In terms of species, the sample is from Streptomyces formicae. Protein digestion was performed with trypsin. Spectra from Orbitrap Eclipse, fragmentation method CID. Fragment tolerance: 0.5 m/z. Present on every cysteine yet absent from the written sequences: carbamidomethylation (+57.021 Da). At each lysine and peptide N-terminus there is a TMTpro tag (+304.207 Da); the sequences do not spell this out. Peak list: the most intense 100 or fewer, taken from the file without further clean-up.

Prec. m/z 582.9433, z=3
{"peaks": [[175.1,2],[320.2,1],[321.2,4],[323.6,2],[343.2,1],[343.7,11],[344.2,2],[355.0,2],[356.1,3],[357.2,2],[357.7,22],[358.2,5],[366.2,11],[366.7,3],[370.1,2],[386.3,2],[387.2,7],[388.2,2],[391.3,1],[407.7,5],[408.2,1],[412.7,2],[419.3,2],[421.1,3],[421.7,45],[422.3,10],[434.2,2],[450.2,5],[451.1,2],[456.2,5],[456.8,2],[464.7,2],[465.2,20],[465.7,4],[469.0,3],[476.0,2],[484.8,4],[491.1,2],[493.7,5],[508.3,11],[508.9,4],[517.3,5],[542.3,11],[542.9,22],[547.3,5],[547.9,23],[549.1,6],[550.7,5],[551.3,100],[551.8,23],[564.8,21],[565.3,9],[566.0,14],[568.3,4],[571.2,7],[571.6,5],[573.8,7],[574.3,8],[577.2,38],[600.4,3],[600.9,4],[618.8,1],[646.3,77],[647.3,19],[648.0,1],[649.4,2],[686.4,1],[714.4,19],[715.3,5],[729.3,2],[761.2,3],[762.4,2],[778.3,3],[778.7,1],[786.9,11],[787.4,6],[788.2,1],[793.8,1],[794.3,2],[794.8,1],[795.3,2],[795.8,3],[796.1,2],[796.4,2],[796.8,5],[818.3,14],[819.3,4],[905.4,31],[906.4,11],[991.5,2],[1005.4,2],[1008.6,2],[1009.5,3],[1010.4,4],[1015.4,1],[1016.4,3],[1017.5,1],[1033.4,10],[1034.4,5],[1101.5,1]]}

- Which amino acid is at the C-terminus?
  Arginine, R.

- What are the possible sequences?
  NTGHQSGDPVCDR - confident

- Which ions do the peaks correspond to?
  y3 450.2, y4 549.1, y5 646.3, y6 761.2, y7 818.3, y8 905.4, y9 1033.4, y9++ 517.3, b4 714.4, b4++ 357.7, b5++ 421.7, b6++ 465.2, b7++ 493.7, b8 1101.5, b8++ 551.3, b10++ 649.4, b12++ 786.9, y9-NH3 1016.4, y9-H2O++ 508.3, b8-H2O++ 542.3, prec-H2O+++ 577.2, y5 isotope 647.3, b4 isotope 715.3, y7 isotope 819.3, y8 isotope 906.4, y9-NH3 isotope 1017.5, y9 isotope 1034.4

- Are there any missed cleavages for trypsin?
  No, none.